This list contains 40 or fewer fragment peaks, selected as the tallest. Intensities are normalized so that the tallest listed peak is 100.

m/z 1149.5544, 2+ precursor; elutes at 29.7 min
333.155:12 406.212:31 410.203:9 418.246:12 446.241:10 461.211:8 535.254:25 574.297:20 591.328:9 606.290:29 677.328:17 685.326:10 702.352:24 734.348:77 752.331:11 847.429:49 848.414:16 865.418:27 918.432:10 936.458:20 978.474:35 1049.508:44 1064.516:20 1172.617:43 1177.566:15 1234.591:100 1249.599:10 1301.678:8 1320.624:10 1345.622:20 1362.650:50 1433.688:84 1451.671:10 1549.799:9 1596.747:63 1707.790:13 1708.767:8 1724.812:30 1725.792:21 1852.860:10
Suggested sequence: LAGGFQQYAQGQAMLGAAEGMAK
Confidence in the match: firm, 99%
Lower-ranked matches: none found
Mods: none; Molecular formula: C99H156N28O31S2; Calculated mass: 2297.0933 Da; Precursor mass error: +0.4 ppm; Measured neutral mass: 2297.094 Da
Annotation: 406.212 -> y(4), 535.254 -> y(5) +E, 606.290 -> y(6) +A, 677.328 -> y(7) +A, 734.348 -> y(8) +G, 847.429 -> y(9) +L, 978.474 -> y(10) +M, 1049.508 -> y(11) +A, 1177.566 -> y(12) +Q, 1234.591 -> y(13) +G, 1362.650 -> y(14) +Q, 1433.688 -> y(15) +A, 1596.747 -> y(16) +Y, 1724.812 -> y(17) +Q, 1852.860 -> y(18) +Q, 446.241 -> b(5), 574.297 -> b(6) +Q, 702.352 -> b(7) +Q, 865.418 -> b(8) +Y, 936.458 -> b(9) +A, 1064.516 -> b(10) +Q, 1249.599 -> b(12) +GQ, 1320.624 -> b(13) +A, 1451.671 -> b(14) +M, 1345.622 -> y(14)-NH3, 1707.790 -> y(17)-NH3, 685.326 -> b(7)-NH3, 418.246 -> a(5), 333.155 -> internal GFQ, 461.211 -> internal GFQQ

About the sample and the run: Sample from Myxococcus xanthus. Sample conditions: material: cells; treatment: biotin 100 µM and cephalexin 35 µg/ml; time: 4 h; medium: 1% CTT liquid medium; extract: streptavidin enrichment of biotinylated proteins, on-bead tryptic digest. Proteins were cut into peptides with trypsin. Recorded with HCD fragmentation (instrument: Orbitrap Exploris 480).